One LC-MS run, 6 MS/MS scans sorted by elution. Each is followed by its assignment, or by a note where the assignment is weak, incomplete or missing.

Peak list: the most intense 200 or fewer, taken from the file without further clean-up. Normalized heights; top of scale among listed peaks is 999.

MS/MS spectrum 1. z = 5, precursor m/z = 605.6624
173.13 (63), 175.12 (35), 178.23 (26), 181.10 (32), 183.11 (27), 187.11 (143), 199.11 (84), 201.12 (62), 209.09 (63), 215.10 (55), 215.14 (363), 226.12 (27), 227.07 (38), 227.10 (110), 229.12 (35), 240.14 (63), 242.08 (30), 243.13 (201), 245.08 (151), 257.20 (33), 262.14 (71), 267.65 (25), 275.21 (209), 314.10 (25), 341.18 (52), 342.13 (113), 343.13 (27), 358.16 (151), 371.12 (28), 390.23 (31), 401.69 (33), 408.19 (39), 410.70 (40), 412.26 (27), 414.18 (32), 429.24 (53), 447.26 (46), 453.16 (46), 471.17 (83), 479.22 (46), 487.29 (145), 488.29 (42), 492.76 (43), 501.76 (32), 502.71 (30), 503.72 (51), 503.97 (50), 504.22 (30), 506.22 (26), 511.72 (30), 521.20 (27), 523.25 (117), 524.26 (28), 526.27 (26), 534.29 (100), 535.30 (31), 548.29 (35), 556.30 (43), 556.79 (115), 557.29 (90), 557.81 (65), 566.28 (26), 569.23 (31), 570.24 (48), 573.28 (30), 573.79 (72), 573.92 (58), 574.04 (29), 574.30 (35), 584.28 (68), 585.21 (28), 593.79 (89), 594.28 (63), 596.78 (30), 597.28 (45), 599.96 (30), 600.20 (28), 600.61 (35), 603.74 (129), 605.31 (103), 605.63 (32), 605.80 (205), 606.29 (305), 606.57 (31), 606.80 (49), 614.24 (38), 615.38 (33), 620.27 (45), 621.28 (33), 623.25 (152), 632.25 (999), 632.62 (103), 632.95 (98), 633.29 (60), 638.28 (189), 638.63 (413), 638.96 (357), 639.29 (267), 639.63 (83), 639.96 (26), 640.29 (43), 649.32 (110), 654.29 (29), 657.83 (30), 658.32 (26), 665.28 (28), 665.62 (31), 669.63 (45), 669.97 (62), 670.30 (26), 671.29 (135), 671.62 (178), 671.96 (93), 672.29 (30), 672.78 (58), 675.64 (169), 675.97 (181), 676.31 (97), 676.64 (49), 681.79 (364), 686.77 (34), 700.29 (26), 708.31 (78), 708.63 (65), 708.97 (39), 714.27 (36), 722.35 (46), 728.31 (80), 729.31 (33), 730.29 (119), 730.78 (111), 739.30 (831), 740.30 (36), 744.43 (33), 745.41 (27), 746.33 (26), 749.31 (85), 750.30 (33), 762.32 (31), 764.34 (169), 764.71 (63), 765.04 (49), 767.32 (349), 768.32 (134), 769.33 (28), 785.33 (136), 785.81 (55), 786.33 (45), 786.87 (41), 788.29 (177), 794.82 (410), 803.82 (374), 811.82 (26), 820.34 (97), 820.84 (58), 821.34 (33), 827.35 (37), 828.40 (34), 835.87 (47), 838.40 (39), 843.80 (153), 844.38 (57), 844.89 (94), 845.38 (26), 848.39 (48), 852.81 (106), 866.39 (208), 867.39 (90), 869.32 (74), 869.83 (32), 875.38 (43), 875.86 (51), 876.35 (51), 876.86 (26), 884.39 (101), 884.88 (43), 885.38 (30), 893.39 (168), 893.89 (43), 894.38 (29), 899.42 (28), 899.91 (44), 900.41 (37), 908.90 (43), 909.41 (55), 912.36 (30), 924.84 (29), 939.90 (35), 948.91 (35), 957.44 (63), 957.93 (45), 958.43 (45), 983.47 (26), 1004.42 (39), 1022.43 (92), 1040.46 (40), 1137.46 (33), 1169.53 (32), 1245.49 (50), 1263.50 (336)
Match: EGKPEDEVEPEDEEKS(+79.97)DEEEKPDKK
Est. probability: 90%
Bond coverage: 11 of 24
Taxon: Mus musculus
Observed mass: 3023.276 Da
Peak identities: 767.32 = b7-H2O | 275.21 = y2 | 866.39 = b8-H2O | 638.28 = b6-H2O | 671.62 = y16+++ isotope | 893.39 = y14++ | 358.16 = internal EVE | 487.29 = y4 | 187.11 = y3-NH3++ | 785.33 = b7 | 671.29 = y16+++ | 768.32 = b7-H2O isotope | 523.25 = b5-H2O | 342.13 = internal PED | 884.39 = b8 | 844.89 = y14-H3PO4++ isotope | 671.96 = y16+++ 2nd isotope | 867.39 = b8-H2O isotope | 593.79 = y10-H3PO4++ | 471.17 = internal PEDE | 728.31 = internal PEDEEK | 957.44 = y16-H3PO4++ | 844.38 = y14-H3PO4++ | 909.41 = y15-H3PO4++ isotope | 341.18 = internal KPD | 570.24 = internal PEDEV | 835.87 = y13++ | 722.35 = y12-H3PO4++ | 786.33 = b7 isotope | 620.27 = b11++ | 908.90 = y15-H3PO4++ | 884.88 = y14-NH3++ | 893.89 = y14++ isotope | 492.76 = y8-H2O++ | 488.29 = y4 isotope | 786.87 = y13-H3PO4++ | 827.35 = y13-NH3++ | 948.91 = y15-H2O++ | 729.31 = internal PEDEEK isotope | 615.38 = y5 | 257.20 = y2-H2O | 744.43 = y6 | 501.76 = y8++ | 390.23 = y3 | 762.32 = y12-H2O++ | 672.29 = y16+++ 3rd isotope | 657.83 = y11-H3PO4++ | 885.38 = y14-NH3++ isotope | 894.38 = y14++ 2nd isotope | 769.33 = b7-H2O 2nd isotope | 524.26 = b5-H2O isotope | 845.38 = y14-H3PO4++ 2nd isotope

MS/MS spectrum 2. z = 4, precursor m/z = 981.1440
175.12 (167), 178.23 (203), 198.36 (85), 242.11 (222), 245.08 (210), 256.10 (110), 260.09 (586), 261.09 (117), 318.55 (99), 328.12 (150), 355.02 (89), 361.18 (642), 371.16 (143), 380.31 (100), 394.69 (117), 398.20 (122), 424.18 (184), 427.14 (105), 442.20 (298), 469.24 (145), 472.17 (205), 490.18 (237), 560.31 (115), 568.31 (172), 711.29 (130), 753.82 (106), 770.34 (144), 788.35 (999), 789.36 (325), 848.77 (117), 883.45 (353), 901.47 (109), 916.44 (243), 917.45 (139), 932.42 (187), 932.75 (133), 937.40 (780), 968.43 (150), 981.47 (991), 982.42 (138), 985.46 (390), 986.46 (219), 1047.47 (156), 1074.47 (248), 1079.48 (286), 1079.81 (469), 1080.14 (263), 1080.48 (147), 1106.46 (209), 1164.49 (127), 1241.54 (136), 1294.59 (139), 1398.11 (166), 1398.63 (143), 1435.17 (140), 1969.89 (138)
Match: SGDETPGS(+79.97)EAPGDKAVEEQGDDQDSEKS(+79.97)KPAGSDGER
Est. probability: 30%
Other contenders: SGDETPGSEAPGDKAVEEQGDDQDS(+79.97)EKS(+79.97)KPAGSDGER (10%); SGDETPGS(+79.97)EAPGDKAVEEQGDDQDS(+79.97)EKSKPAGSDGER (10%); SGDET(+79.97)PGSEAPGDKAVEEQGDDQDSEKS(+79.97)KPAGSDGER (5%)
Observed mass: 3920.547 Da
Peak identities for the first candidate: 788.35 = y8 | 361.18 = y3 | 260.09 = b3 | 985.46 = y10-H3PO4 | 916.44 = y9 | 490.18 = b5 | 986.46 = y10-H3PO4 isotope | 472.17 = b5-H2O | 568.31 = internal PGDKAV | 175.12 = y1 | 469.24 = internal PGDKA | 770.34 = y8-H2O | 917.45 = y9 isotope | 398.20 = internal PGDK | 261.09 = b3 isotope | 394.69 = y8++

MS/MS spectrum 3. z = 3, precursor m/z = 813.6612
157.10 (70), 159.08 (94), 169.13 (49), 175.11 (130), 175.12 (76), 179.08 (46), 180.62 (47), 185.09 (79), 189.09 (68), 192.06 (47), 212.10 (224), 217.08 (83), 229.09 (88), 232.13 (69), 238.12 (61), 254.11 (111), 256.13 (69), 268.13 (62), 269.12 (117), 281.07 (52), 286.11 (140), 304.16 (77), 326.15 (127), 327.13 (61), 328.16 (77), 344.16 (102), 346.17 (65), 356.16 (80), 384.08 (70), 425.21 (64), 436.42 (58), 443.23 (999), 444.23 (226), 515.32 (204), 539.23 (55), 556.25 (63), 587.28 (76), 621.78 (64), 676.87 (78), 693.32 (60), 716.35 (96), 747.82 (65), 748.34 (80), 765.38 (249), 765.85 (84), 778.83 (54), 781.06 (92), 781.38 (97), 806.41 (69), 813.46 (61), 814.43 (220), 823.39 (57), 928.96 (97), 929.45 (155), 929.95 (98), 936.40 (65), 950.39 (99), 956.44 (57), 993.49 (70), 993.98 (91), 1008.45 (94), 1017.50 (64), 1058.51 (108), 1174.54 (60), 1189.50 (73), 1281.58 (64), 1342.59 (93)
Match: SES(+79.97)PTC(+57.02)KSC(+57.02)KSELPS(+79.97)SAPGGGGV
Est. probability: 25%
Other contenders: SES(+79.97)PTC(+57.02)KSC(+57.02)KS(+79.97)ELPSSAPGGGGV (25%); SES(+79.97)PTC(+57.02)KS(+79.97)C(+57.02)KSELPSSAPGGGGV (15%); SES(+79.97)PTC(+57.02)KSC(+57.02)KSELPSS(+79.97)APGGGGV (10%)
Observed mass: 2437.962 Da
Peak identities for the first candidate: 443.23 = y6 | 444.23 = y6 isotope | 212.10 = internal PGG | 286.11 = b3-H3PO4 | 175.11 = y2 | 326.15 = internal PGGGG | 269.12 = internal PGGG | 229.09 = internal GGGG | 217.08 = b2 | 157.10 = y2-H2O | 384.08 = b3 | 256.13 = internal SAP | 232.13 = y3 | 189.09 = a2 | 346.17 = y5 | 238.12 = internal SAP-H2O

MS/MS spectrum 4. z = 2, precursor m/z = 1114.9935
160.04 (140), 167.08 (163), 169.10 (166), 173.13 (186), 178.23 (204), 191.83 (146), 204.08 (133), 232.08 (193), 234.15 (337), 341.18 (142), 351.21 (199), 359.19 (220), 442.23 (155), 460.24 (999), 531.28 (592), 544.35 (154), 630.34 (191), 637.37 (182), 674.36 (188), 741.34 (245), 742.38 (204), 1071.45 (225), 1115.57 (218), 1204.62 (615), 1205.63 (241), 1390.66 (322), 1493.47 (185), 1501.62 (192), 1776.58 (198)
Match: C(+57.02)AES(+79.97)PTLGEPSYVQVAPESK
Est. probability: 75%
Other contenders: C(+57.02)AESPT(+79.97)LGEPSYVQVAPESK (15%)
Taxon: Mus musculus
Observed mass: 2227.972 Da
Peak identities for the first candidate: 460.24 = y4 | 1204.62 = y11 | 531.28 = y5 | 234.15 = y2 | 1390.66 = y13 | 1205.63 = y11 isotope | 232.08 = b2 | 630.34 = y6 | 169.10 = internal AP | 442.23 = y4-H2O | 204.08 = a2

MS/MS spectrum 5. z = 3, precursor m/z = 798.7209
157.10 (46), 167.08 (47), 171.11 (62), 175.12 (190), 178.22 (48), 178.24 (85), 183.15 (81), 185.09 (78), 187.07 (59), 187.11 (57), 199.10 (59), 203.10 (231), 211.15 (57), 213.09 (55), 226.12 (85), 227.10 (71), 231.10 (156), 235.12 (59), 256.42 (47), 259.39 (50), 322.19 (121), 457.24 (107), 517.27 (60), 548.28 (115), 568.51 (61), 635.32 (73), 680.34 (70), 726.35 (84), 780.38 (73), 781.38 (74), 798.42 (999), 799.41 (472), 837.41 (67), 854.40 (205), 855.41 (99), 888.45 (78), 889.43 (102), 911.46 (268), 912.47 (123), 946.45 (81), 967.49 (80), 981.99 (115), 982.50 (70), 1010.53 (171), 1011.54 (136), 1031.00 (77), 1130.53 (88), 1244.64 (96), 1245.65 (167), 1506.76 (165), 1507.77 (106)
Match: GLYPGSSKPS(+79.97)PIYISSYSSPAR
Est. probability: 80%
Observed mass: 2393.141 Da
Peak identities: 854.40 = y8 | 175.12 = y1 | 1506.76 = y14-H3PO4 | 981.99 = y19-H3PO4++ | 457.24 = internal PGSSK | 1507.77 = y14-H3PO4 isotope | 855.41 = y8 isotope | 1130.53 = y10 | 967.49 = y9 | 1031.00 = y19++ | 680.34 = y6 | 982.50 = y19-H3PO4++ isotope | 171.11 = b2 | 517.27 = y5

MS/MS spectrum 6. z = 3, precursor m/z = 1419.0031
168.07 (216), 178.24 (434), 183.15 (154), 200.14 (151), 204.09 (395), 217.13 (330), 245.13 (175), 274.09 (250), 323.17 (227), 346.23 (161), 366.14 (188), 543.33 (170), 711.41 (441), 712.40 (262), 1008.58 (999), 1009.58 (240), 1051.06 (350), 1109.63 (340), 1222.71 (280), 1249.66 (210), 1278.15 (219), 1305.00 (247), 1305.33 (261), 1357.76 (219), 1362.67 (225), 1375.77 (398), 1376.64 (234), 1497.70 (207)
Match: FPPGLEVAEQS(+79.97)SGELGPGNEPAAHS(+79.97)LWDLTPLSPAPLASR
Est. probability: 25%
Other contenders: FPPGLEVAEQSS(+79.97)GELGPGNEPAAHS(+79.97)LWDLTPLSPAPLASR (25%); FPPGLEVAEQS(+79.97)S(+79.97)GELGPGNEPAAHSLWDLTPLSPAPLASR (5%)
Observed mass: 4253.987 Da
Peak identities for the first candidate: 1008.58 = y10 | 711.41 = y7 | 1109.63 = y11 | 217.13 = a2 | 1222.71 = y12 | 1009.58 = y10 isotope | 245.13 = b2 | 543.33 = y5

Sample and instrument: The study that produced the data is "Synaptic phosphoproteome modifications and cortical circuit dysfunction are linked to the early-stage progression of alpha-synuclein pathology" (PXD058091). The sample was taken from Mus musculus. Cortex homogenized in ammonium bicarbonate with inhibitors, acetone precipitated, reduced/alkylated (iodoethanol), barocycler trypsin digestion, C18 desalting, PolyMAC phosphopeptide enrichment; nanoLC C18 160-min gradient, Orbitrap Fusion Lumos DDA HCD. The sample: strain: C57; material: sensorimotor cortex homogenate; treatment: monomeric alpha-synuclein (control); time: 3 months post-injection; extract: phosphopeptide enrichment (PolyMAC). Enzymatic digestion was performed using trypsin. The fragmentation method was HCD, and the measurements were made on Orbitrap Fusion Lumos.